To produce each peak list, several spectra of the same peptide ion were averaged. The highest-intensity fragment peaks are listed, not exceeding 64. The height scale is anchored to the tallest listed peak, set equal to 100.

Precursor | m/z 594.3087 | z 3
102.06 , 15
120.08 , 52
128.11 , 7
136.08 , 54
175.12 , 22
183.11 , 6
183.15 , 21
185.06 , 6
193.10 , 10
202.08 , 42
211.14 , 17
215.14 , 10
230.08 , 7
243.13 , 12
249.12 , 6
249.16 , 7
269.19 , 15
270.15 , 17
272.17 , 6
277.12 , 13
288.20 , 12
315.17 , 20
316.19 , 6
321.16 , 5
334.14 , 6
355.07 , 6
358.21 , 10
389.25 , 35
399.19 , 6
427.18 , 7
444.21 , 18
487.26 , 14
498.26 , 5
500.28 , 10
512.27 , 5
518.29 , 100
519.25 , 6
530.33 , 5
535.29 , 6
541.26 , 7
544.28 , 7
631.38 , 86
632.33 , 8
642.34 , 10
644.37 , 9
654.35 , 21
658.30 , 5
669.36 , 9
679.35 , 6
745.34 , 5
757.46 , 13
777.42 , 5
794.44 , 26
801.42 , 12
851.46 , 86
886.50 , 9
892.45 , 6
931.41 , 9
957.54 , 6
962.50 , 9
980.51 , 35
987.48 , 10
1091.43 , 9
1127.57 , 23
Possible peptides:
  SNLEPLFEGYIETLR	99%
PTMs: none; Elemental formula: C81H125N19O26; Calculated mass: 1779.9043 Da; Bonds covered: 13 of 14
Ions assigned: y4 = 518.29 | y7 = 851.46 | y5 = 631.38 | immonium Y = 136.08 | immonium F = 120.08 | b2 = 202.08 | y8 = 980.51 | y3 = 389.25 | y6 = 794.44 | y9 = 1127.57 | y1 = 175.12 | int. PL-CO = 183.15 | b6 = 654.35 | b3 = 315.17 | b4 = 444.21 | int. PL = 211.14 | immonium E = 102.06 | int. EPLF = 487.26 | int. FE = 277.12 | y2 = 288.20 | int. LE = 243.13 | b7 = 801.42 | int. PLF = 358.21 | int. TL = 215.14 | y4-H2O = 500.28 | b9 = 987.48 | y8-H2O = 962.50 | y11^2+ = 669.36 | b5 = 541.26 | b4-NH3 = 427.18 | int. PLFEG = 544.28 | b2-NH3 = 185.06 | int. FE-CO = 249.12 | y5^2+ = 316.19 | int. FEG = 334.14 | y6-NH3 = 777.42

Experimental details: Origin (species): Homo sapiens. Acquired with HCD fragmentation.